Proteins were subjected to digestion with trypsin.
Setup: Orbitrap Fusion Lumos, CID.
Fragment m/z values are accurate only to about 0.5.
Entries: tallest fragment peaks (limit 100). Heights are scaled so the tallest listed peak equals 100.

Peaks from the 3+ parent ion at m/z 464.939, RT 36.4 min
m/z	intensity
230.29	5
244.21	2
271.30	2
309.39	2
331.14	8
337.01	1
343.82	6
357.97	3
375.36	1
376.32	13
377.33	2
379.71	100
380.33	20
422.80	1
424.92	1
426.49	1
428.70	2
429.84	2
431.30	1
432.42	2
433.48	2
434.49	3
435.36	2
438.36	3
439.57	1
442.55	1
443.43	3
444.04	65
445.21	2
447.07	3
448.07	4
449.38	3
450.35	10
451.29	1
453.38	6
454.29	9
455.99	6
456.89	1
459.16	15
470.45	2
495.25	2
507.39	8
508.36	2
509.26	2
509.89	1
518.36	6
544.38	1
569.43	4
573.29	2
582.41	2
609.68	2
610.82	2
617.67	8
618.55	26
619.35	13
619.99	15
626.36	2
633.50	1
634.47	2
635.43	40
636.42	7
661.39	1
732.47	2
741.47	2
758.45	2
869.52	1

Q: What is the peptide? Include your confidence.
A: [+229.1629]-RTVGDQMK[+229.1629] [confident, 99%]

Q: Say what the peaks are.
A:
376.32,y(1)
377.33,y(1) 13C
379.71,b(5) 2+
444.04,b(6) 2+
459.16,parent-H2O 3+
507.39,y(2)
508.36,y(2) 13C
569.43,b(3)-NH3
635.43,y(3)
636.42,y(3) 13C
758.45,b(5)